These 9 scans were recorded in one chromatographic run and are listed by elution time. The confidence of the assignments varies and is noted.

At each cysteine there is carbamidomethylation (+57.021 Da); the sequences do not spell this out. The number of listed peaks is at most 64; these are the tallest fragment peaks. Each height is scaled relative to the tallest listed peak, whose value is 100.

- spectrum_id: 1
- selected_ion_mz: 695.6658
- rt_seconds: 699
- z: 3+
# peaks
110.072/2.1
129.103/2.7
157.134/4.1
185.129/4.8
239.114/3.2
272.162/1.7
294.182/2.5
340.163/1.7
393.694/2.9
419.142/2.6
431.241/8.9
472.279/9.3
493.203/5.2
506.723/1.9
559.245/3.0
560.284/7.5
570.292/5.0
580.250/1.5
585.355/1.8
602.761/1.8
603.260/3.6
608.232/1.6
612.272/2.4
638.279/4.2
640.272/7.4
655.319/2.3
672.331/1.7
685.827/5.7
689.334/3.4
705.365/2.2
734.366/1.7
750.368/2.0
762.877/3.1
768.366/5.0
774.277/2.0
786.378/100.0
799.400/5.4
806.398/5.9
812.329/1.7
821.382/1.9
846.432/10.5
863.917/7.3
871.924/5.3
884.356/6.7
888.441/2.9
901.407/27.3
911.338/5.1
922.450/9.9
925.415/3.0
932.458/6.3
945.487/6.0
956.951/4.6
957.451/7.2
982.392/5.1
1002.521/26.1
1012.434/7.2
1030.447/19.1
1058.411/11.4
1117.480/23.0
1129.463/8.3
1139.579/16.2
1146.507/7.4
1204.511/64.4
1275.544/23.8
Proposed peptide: THTMSGGTGIHGVSETGVTPR with an M+3 precursor [0.90]
Elemental formula: C85H140N28O31S
Stretches of unproven order: T1-H2, G6-I10, S14-G17, V18-R21
What each peak is:
110.07: imm H
239.11: b2
340.16: b3
472.28: y4
570.29: y11++
762.88: y16++
806.40: y17++
812.33: b9-H2O
846.43: y8
871.92: y18++
922.45: y19++
925.42: b10-H2O
945.49: y9
1002.52: y10
1139.58: y11

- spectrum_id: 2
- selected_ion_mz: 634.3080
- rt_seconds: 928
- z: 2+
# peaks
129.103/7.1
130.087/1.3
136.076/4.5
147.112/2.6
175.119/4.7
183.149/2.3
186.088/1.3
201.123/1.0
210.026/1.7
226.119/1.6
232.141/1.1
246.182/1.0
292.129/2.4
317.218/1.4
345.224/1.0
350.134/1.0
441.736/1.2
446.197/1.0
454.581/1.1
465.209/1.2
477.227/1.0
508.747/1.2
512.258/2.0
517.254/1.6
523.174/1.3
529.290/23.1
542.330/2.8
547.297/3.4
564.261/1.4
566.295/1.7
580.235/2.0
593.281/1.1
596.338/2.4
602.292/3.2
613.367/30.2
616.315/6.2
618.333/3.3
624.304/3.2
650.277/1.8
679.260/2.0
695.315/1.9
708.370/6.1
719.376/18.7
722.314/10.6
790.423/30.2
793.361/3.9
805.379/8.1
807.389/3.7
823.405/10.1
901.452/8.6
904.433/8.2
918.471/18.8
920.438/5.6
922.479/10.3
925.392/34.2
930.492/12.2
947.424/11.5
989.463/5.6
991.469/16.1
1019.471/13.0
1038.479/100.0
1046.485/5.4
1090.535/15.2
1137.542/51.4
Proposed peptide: DAYQATAW[+15.9949]AVR [0.90]
Elemental formula: C56H82N16O18
Stretches of unproven order: D1-Y3, A9-V10
What each peak is:
136.08: imm Y
175.12: y1
345.22: y3
350.13: b3
529.29: y4-H2O
547.30: y4
618.33: y5
650.28: b6
719.38: y6
790.42: y7
901.45: y8-NH3
918.47: y8

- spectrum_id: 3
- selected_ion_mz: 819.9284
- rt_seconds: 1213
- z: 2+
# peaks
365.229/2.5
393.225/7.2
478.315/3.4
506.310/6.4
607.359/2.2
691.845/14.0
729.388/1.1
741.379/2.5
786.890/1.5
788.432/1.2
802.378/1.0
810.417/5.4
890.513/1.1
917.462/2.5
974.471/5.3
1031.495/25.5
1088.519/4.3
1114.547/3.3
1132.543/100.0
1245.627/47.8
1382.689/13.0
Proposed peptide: GVVHITGGGMTENIPR with an M+1 precursor [0.99]
Elemental formula: C69H116N22O22S
Stretches of unproven order: G1-V2, G9-M10, T11-R16
What each peak is:
365.23: a4
393.23: b4
478.32: a5
506.31: b5
607.36: b6
691.85: y13++
729.39: y6
741.38: y14++
810.42: parent-H2O++
917.46: y8
974.47: y9
1031.50: y10
1114.55: y11-H2O
1132.54: y11
1245.63: y12
1382.69: y13

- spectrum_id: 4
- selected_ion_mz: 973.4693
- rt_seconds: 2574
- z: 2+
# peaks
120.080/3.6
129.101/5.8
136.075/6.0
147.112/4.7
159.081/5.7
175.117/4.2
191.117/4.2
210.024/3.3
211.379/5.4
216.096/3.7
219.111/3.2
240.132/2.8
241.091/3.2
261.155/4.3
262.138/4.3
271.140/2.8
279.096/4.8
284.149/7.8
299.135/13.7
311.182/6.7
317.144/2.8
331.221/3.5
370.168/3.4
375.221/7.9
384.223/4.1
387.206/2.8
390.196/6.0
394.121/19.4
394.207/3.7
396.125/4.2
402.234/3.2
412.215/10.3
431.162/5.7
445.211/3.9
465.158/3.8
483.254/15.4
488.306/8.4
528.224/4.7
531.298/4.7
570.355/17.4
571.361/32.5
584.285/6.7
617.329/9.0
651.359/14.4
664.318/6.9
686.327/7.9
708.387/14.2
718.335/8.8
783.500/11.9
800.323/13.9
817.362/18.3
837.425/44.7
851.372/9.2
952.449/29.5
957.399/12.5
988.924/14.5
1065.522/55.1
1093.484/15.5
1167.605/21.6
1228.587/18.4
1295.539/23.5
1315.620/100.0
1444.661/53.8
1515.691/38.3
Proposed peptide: TGGTLAESYLDEGYILDK with an M+1 precursor [0.99]
Elemental formula: C86H133N19O32
Stretches of unproven order: T1-G3
What each peak is:
129.10: y1-H2O
136.08: imm Y
147.11: y1
216.10: b3
262.14: y2
299.14: b4-H2O
317.14: b4
375.22: y3
412.22: b5-H2O
465.16: internal-DEGY
483.25: b6-H2O
488.31: y4
651.36: y5
708.39: y6
837.43: y7
952.45: y8
1065.52: y9
1228.59: y10
1315.62: y11
1444.66: y12
1515.69: y13

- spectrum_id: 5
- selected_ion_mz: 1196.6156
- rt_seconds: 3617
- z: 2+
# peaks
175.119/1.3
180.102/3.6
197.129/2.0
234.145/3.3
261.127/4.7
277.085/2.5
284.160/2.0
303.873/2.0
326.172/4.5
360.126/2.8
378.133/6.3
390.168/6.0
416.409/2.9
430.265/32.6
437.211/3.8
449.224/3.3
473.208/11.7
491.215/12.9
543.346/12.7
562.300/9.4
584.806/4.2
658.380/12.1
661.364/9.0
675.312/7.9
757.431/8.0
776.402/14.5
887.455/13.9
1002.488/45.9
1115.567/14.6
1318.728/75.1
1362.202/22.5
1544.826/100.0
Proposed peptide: IM[+15.9949]ETLENPEPFGFIVDLPVSK with an M+1 precursor [0.98]
Elemental formula: C110H171N23O34S
Stretches of unproven order: I1-M2, L5-N7, P8-E9, P10-I14, P18-V19, S20-K21
What each peak is:
197.13: b2-CH4SO
234.15: y2
261.13: b2
277.09: internal-M[+15.9949]E
284.16: internal-PVS
326.17: b3-CH4SO
378.13: internal-M[+15.9949]ET
390.17: b3
430.27: y4
473.21: b4-H2O
491.22: b4
543.35: y5
562.30: internal-PFGFI
658.38: y6
661.36: internal-PFGFIV
675.31: internal-PEPFGF
757.43: y7
1318.73: y12
1544.83: y14

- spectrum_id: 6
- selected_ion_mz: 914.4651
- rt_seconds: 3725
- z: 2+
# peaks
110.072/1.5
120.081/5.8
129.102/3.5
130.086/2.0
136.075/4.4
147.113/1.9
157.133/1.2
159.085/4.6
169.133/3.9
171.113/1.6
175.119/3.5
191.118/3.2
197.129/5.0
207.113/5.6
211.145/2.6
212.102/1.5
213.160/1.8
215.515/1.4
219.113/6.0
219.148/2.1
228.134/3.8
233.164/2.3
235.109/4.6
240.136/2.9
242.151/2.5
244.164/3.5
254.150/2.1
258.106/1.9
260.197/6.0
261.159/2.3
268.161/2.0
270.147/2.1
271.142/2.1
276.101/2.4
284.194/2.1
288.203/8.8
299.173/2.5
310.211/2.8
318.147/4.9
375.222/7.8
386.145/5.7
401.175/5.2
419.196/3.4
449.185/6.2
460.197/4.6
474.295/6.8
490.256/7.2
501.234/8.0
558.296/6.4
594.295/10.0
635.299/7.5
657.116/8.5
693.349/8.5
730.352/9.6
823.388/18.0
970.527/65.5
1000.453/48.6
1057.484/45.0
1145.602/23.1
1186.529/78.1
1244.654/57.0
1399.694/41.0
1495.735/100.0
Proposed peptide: AFLPVIESFGFESDLR with an M+1 precursor [0.99]
Elemental formula: C86H127N19O25
Stretches of unproven order: A1-F2, P4-I6, S8-F9, G10-E12, S13-D14
What each peak is:
120.08: imm F
175.12: y1
191.12: a2
219.11: b2
288.20: y2
310.21: internal-LPV
490.26: y4
823.39: y7
1057.48: y9
1186.53: y10
1495.74: y13

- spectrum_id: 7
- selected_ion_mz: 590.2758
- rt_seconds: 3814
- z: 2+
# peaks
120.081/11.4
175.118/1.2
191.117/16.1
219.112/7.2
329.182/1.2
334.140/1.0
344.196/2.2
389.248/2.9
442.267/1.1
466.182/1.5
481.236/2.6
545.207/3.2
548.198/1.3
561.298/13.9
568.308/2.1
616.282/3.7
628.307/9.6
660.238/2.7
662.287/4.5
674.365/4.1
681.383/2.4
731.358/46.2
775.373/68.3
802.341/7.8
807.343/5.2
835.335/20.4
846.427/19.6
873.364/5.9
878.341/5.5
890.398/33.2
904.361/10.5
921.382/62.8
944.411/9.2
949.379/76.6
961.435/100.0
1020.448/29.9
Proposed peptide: not identified

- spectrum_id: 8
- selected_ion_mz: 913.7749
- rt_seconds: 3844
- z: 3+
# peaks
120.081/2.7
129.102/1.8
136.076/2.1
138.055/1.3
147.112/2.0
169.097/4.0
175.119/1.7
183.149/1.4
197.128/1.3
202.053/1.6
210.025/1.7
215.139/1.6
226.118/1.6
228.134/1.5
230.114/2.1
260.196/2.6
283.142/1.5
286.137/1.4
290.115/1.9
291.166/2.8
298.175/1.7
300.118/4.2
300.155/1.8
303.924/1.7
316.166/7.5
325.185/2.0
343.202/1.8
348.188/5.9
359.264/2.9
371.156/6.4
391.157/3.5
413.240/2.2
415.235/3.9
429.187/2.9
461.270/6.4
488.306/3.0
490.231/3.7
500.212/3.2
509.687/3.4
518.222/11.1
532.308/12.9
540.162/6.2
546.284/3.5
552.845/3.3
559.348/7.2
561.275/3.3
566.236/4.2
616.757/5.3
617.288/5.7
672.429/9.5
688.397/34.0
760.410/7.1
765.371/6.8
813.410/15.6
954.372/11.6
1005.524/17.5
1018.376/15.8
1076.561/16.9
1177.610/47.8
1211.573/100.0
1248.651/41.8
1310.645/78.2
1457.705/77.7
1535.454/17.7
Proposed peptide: AM[+15.9949]ATQDDDATLTQLATAW[+31.9898]VGVALGGSK [0.40]
What each peak is:
129.10: y1-H2O
147.11: y1
226.12: b3-CH4SO
228.13: internal-GVA
290.12: b3
291.17: y3
348.19: y4
391.16: b4
461.27: y5
532.31: y6
688.40: y8
1005.52: y10
1018.38: b10-H2O
1076.56: y11
1177.61: y12
1248.65: y13

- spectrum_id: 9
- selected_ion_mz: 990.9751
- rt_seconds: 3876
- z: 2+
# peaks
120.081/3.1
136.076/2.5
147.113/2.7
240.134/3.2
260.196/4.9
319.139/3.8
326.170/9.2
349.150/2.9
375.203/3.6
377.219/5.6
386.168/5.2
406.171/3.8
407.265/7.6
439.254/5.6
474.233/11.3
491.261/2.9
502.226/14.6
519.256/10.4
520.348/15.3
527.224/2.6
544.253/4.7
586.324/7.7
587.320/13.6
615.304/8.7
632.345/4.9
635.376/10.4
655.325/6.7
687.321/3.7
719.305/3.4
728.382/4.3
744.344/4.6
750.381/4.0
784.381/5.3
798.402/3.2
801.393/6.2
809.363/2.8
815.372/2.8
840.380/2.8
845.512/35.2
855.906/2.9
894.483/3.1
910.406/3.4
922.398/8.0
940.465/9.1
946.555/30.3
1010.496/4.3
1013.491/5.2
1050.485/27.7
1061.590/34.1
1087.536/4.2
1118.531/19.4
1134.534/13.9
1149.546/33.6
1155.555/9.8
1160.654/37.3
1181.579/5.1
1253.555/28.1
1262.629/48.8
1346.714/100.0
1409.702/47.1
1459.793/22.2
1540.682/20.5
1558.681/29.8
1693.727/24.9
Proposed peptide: VGNDWFLVANDFASYLK and a sodium ion in place of a proton (+21.982 Da), position not fixed by the fragments [0.90]
What each peak is:
120.08: imm F
136.08: imm Y
147.11: y1
260.20: y2
386.17: b4
719.31: b6
798.40: y13++
815.37: b7-NH3
855.91: y14++
1050.49: y9
1149.55: y10
1253.56: b11
1262.63: y11
1409.70: y12
1540.68: b14-H2O
1558.68: b14

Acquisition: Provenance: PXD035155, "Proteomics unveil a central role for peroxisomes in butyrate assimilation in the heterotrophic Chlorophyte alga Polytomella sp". Material from Polytomella sp. SAG 198.80 was analysed. The study asks which metabolic pathways let the non-photosynthetic green alga Polytomella sp. assimilate butyrate, a volatile fatty acid found in dark fermentation effluents. Cells were grown on acetate or butyrate at 1 gC/L, sampled in exponential phase and compared by label-free quantitative proteomics, with three biological replicates per carbon source. Recorded for this sample: strain: SAG 198.80; material: cells; medium: HAP medium with acetate (1 gC/L); time: exponential growth phase. The protein sample was treated with trypsin for digestion. Analysis was carried out on Q Exactive HF.